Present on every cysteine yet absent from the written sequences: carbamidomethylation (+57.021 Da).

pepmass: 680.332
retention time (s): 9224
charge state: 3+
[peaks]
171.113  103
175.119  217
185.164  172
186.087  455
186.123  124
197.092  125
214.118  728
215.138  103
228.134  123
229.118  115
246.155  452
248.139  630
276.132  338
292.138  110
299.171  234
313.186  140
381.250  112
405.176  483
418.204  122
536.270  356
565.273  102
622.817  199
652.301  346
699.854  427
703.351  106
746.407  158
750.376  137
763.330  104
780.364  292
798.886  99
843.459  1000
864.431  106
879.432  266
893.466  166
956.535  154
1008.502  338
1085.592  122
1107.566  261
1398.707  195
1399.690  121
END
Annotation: 175.119 = y1, 186.087 = b2, 228.134 = VGA internal, 246.155 = y2, 299.171 = b3, 418.204 = y4, 565.273 = y5, 652.301 = y6, 763.330 = y7-NH3, 780.364 = y7, 879.432 = y8
Candidates, best first:
* GQLVGAGYEDAVVQSFGDAR (highly likely, 90%)
Modifications: none
Chemical formula: C88H135N25O31
Monoisotopic mass: 2037.9756 Da
Source protein: Protein translocase subunit SecF (secF, Q9HXI2)
Location: 64-83
Measured neutral mass: 2037.974 Da
Probably co-isolated: VNVIDTPGHVDFTIEVER, charge 3, m/z 680.68; its peaks: 214.118 = b2, 313.186 = b3, 746.407 = y6, 893.466 = y7, 1008.502 = y8, 1107.566 = y9, 1398.707 = y12

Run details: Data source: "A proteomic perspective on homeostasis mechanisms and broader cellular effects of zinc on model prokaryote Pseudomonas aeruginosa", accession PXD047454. The sample was sourced from Pseudomonas aeruginosa PAO1. Recorded for this sample: material: cells; medium: M9 minimal medium; time: 16 h (mid-log phase). Digestion of the proteins employed trypsin. The experiment used Q Exactive as its mass spectrometer.